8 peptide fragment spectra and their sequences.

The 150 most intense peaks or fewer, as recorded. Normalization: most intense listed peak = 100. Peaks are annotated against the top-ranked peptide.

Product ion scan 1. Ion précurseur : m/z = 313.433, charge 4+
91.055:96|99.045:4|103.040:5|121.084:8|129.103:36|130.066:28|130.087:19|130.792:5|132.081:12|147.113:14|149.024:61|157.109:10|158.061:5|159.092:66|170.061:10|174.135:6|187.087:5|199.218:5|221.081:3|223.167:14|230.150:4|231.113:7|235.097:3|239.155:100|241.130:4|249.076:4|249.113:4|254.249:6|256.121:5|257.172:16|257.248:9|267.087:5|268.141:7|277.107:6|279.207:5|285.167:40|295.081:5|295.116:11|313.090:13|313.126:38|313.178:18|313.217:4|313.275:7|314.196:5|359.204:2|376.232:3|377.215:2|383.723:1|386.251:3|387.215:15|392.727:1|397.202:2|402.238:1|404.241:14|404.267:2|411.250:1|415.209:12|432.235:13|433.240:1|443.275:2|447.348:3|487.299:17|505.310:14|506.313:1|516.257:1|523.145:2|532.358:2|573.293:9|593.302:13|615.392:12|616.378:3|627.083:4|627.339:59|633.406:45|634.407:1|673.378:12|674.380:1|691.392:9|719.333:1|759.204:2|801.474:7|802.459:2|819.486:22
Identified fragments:
147.113 y1+
532.358 y4+
633.406 y5+
819.486 y6+
285.167 b2+
432.235 b3+
129.103 y1-H2O+
130.087 y1-NH3+
615.392 y5-H2O+
616.378 y5-NH3+
801.474 y6-H2O+
802.459 y6-NH3+
268.141 b2-NH3+
415.209 b3-NH3+
257.172 a2+
404.241 a3+
359.204 TRT internal
386.251 RTK internal
487.299 TRTK internal
159.092 immonium W
433.240 b3+ isotope
634.407 y5+ isotope
Proposed peptide: RQFWTRTKK 0.99
Monoisotopic mass: 1249.7044 Da

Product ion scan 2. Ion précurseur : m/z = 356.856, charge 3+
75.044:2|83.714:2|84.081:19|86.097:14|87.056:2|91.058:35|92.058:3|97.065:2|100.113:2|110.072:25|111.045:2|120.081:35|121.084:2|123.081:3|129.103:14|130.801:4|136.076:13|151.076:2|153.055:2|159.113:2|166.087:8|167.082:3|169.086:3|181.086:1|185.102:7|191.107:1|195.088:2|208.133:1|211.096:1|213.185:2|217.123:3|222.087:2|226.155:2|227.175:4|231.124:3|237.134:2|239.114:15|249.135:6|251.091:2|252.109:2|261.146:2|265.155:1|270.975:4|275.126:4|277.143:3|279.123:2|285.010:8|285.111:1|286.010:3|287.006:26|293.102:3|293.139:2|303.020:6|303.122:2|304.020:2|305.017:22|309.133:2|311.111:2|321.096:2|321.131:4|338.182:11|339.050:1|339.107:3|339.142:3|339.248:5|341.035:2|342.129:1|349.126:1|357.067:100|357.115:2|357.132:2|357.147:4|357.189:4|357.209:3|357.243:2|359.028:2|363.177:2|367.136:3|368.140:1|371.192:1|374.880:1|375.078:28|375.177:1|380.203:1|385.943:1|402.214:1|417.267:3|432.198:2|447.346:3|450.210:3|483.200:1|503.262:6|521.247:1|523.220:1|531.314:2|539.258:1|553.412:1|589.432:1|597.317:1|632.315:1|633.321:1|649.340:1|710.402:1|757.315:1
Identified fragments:
166.087 y1+
265.155 y2+
402.214 y3+
503.262 y4+
380.203 b3+
249.135 b2-NH3+
363.177 b3-NH3+
450.210 b4-NH3+
649.340 b6-H2O+
84.081 immonium K-NH3
87.056 immonium N
110.072 immonium H
120.081 immonium F
121.084 immonium F isotope
Proposed peptide: KHNSVTHVF 0.99
Monoisotopic mass: 1067.5512 Da

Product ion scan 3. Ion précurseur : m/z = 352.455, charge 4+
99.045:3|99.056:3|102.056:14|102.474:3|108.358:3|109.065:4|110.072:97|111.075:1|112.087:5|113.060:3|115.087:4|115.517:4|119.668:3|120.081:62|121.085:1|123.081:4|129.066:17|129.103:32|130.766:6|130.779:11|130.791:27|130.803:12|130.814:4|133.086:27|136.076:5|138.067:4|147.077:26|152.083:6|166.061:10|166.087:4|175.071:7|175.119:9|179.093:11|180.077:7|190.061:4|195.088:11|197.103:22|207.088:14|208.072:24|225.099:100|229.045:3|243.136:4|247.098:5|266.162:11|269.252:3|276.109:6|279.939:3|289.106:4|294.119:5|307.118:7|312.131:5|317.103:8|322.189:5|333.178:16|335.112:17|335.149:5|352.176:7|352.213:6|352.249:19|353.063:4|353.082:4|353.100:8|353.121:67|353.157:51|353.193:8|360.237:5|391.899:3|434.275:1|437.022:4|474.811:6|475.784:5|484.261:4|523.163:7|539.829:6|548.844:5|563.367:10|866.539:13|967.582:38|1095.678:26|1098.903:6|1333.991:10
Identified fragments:
166.087 y1+
322.189 y2+
563.367 y4+
360.237 y5++
866.539 y6+
967.582 y7+
1095.678 y8+
175.071 b2+
312.131 b3+
475.784 y7-NH3++
539.829 y8-NH3++
294.119 b3-H2O+
147.077 a2+
353.193 SHK internal
110.072 immonium H
112.087 immonium R-NH3
120.081 immonium F
111.075 immonium H isotope
121.085 immonium F isotope
Proposed peptide: SSHKTFRIKRF 0.99
Monoisotopic mass: 1405.7943 Da

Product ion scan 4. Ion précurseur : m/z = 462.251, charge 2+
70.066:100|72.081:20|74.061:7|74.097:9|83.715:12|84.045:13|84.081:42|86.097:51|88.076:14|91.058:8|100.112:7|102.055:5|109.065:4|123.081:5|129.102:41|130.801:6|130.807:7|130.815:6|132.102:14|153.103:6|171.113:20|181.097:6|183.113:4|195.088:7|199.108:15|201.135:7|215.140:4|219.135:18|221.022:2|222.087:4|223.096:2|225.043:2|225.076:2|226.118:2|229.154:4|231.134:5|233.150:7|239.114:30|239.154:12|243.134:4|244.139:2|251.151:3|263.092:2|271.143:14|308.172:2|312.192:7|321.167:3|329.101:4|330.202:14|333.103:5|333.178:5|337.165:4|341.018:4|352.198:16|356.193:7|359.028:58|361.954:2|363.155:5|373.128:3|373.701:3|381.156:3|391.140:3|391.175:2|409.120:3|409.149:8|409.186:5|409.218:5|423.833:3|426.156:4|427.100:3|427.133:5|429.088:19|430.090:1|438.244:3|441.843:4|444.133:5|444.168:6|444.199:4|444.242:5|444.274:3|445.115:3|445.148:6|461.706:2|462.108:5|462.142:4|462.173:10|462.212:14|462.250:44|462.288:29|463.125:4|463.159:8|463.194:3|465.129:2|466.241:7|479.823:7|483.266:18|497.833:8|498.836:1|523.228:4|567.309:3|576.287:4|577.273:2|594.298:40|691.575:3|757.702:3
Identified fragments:
132.102 y1+
233.150 y2+
330.202 y3+
239.114 b2+
352.198 b3+
409.218 b4+
466.241 b5+
594.298 b6+
215.140 y2-H2O+
312.192 y3-H2O+
576.287 b6-H2O+
577.273 b6-NH3+
74.061 a1+
438.244 a5+
462.250 parent++
308.172 HLG internal
356.193 LGGQ internal
70.066 immonium P
84.045 immonium Q-NH3
86.097 immonium L/I
Proposed peptide: THLGGQPTL 0.99
Monoisotopic mass: 922.4872 Da

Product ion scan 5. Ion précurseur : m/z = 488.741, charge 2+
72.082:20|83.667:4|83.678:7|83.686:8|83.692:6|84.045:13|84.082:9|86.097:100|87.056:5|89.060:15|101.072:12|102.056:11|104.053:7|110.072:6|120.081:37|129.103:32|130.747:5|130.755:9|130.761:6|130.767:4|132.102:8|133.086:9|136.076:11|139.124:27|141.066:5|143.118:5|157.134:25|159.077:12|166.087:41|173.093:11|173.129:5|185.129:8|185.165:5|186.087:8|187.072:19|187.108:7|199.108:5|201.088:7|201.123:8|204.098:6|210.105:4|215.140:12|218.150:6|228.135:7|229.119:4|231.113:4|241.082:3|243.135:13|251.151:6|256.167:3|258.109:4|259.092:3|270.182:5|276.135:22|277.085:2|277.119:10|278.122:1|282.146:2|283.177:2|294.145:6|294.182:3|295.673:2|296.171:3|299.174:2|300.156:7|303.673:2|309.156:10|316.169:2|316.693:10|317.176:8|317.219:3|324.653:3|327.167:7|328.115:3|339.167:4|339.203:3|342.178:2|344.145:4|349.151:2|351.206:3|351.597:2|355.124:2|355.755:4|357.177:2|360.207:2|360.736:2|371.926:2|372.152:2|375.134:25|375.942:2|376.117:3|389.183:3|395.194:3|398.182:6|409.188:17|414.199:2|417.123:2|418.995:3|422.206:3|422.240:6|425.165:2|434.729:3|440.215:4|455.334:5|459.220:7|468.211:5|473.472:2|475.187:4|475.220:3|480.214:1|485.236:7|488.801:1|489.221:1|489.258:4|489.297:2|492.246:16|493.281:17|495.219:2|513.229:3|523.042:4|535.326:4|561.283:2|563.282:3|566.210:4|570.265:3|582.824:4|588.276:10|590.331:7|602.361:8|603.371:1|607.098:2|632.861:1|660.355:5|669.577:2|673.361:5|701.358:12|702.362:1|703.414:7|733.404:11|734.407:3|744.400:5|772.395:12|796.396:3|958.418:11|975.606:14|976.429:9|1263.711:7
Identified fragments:
166.087 y1+
294.145 y2+
395.194 y3+
492.246 y4+
563.282 y5+
187.072 b2+
300.156 b3+
414.199 b4+
485.236 b5+
276.135 y2-H2O+
277.119 y2-NH3+
475.220 y4-NH3+
772.395 y7-H2O+
282.146 b3-H2O+
468.211 b5-NH3+
159.077 a2+
299.174 LNA internal
309.156 PTQ-H2O internal
327.167 PTQ internal
339.167 ELN-H2O internal
357.177 ELN internal
84.045 immonium E-H2O
86.097 immonium L/I
87.056 immonium N
101.072 immonium Q
102.056 immonium E
120.081 immonium F
278.122 y2-NH3+ isotope
Proposed peptide: GELNAPTQF 0.99
Monoisotopic mass: 975.4662 Da

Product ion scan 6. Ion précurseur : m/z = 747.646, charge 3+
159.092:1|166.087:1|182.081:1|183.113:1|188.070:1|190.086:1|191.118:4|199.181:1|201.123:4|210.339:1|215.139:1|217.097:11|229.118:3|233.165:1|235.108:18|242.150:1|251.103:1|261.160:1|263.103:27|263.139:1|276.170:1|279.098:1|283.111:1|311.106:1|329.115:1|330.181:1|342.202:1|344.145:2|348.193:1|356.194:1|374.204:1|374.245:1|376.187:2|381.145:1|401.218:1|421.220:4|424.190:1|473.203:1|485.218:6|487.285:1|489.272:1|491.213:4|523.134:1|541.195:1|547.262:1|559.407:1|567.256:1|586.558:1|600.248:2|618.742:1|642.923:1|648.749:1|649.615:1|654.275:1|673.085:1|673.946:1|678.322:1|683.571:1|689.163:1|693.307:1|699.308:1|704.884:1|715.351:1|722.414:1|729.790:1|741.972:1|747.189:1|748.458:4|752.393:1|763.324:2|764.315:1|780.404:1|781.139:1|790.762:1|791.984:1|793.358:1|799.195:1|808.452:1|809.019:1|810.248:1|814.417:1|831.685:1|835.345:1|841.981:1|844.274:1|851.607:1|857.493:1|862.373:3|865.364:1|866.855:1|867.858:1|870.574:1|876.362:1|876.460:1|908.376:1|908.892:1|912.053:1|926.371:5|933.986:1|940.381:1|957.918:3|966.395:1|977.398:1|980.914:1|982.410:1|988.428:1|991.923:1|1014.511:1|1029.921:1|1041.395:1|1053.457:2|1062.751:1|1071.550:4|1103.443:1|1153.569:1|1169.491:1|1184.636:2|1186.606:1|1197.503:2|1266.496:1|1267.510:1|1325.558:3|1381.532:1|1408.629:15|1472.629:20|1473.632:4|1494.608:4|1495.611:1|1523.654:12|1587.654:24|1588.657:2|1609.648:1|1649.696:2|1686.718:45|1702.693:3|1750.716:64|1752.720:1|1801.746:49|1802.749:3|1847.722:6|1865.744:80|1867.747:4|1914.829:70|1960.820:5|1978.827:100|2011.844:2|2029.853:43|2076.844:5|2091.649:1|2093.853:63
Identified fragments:
182.081 y1+
329.115 y2+
485.218 y3+
600.248 y4+
926.371 y6+
1041.395 y7+
1197.503 y8+
1325.558 y9+
1472.629 y10+
1587.654 y11+
1750.716 y12+
1865.744 y13+
1978.827 y14+
2093.853 y15+
263.103 b2+
376.187 b3+
491.213 b4+
654.275 b5+
311.106 y2-H2O+
421.220 y3-CH4SO+
699.308 y5-CH4SO+
862.373 y6-CH4SO+
977.398 y7-CH4SO+
1408.629 y10-CH4SO+
1523.654 y11-CH4SO+
1686.718 y12-CH4SO+
866.855 y12-H2O++
1801.746 y13-CH4SO+
1847.722 y13-H2O+
1914.829 y14-CH4SO+
1960.820 y14-H2O+
980.914 y14-H2O++
2029.853 y15-CH4SO+
2076.844 y15-NH3+
473.203 b4-H2O+
235.108 a2+
348.193 a3+
741.972 parent-NH3+++
201.123 DL-CO internal
229.118 DL internal
251.103 DY-CO internal
279.098 DY internal
344.145 DLD internal
541.195 DYDF internal
547.262 DFQR internal
1473.632 y10+ isotope
1588.657 y11+ isotope
1802.749 y13-CH4SO+ isotope
Proposed peptide: FDLDYDFQRDYYDRM[+15.9949]Y 0.99
Monoisotopic mass: 2239.9157 Da

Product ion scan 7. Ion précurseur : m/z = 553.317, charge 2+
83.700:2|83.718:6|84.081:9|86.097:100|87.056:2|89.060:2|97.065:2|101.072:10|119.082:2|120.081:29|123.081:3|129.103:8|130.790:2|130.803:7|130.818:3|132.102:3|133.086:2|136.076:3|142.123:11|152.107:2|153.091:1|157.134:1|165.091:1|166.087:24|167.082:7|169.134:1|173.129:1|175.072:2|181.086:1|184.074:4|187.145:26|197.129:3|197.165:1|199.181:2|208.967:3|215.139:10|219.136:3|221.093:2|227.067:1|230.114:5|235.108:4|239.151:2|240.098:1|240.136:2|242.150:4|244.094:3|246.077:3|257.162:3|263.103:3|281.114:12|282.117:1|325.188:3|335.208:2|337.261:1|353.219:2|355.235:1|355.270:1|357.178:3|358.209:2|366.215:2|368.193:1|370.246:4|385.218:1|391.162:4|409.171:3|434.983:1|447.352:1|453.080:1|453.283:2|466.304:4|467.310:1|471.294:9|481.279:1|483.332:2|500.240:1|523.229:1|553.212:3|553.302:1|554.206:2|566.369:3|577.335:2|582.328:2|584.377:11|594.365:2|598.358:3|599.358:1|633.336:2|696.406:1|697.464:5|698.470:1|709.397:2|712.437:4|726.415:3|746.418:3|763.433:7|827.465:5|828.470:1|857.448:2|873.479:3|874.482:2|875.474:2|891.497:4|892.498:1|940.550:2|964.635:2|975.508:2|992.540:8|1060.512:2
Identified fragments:
166.087 y1+
281.114 y2+
409.171 y3+
763.433 y6+
891.497 y7+
992.540 y8+
215.139 b2+
471.294 b4+
584.377 b5+
697.464 b6+
940.550 b8+
263.103 y2-H2O+
391.162 y3-H2O+
746.418 y6-NH3+
873.479 y7-H2O+
975.508 y8-NH3+
197.129 b2-H2O+
325.188 b3-H2O+
453.283 b4-H2O+
566.369 b5-H2O+
187.145 a2+
230.114 TQ internal
242.150 LQ internal
244.094 QD internal
257.162 QK internal
355.235 LLQ internal
355.270 KLL internal
357.178 LQD internal
358.209 TQK internal
370.246 QKL internal
483.332 QKLL internal
84.081 immonium K-NH3
86.097 immonium L/I
101.072 immonium Q
120.081 immonium F
282.117 y2+ isotope
698.470 b6+ isotope
874.482 y7-H2O+ isotope
892.498 y7+ isotope
Proposed peptide: ITQKLLQDF 0.99
Monoisotopic mass: 1104.6179 Da

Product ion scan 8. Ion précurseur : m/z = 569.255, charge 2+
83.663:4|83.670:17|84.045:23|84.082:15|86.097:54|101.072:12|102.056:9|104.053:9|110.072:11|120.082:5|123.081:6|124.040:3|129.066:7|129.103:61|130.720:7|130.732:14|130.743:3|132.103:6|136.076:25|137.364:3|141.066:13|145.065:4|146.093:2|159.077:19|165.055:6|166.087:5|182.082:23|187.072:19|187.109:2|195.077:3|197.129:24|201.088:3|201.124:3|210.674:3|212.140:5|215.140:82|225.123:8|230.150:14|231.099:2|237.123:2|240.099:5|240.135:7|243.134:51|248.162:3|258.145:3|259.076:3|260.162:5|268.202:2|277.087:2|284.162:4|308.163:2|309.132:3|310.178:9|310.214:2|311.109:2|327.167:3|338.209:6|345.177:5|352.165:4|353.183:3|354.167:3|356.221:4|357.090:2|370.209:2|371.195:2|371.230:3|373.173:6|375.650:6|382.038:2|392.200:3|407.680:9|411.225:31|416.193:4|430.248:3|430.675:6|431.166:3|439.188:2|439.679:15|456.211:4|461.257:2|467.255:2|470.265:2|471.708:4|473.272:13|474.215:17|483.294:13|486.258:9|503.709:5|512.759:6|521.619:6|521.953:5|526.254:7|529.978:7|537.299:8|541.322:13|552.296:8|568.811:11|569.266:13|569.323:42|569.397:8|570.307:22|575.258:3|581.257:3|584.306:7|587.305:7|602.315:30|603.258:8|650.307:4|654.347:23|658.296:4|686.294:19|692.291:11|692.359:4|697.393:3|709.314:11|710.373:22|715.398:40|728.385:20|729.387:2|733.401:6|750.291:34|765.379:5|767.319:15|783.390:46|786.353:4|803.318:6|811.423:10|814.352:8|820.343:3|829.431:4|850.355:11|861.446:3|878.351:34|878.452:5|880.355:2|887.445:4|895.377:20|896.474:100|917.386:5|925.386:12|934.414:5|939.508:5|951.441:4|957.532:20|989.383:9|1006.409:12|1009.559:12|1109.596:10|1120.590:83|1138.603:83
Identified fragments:
132.103 y1+
260.162 y2+
951.441 y7+
187.072 b2+
474.215 b4+
603.258 b5+
750.291 b6+
375.650 b6++
878.351 b7+
439.679 b7++
1006.409 b8+
503.709 b8++
243.134 y2-NH3+
370.209 y3-H2O+
371.195 y3-NH3+
887.445 y7-CH4SO+
934.414 y7-NH3+
686.294 b6-CH4SO+
814.352 b7-CH4SO+
430.675 b7-H2O++
431.166 b7-NH3++
989.383 b8-NH3+
159.077 a2+
575.258 a5+
850.355 a7+
84.045 immonium E-H2O
86.097 immonium L/I
101.072 immonium Q
102.056 immonium E
104.053 immonium M
Proposed peptide: GEMREM[+15.9949]QQL 0.99
Monoisotopic mass: 1136.4954 Da

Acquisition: Material from Homo sapiens was analysed. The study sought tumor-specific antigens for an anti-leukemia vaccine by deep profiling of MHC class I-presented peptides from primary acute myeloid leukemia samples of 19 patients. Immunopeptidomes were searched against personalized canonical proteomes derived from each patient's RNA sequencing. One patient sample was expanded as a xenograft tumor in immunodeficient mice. Enzyme: none (no digestion step). Which instrument? Q Exactive HF.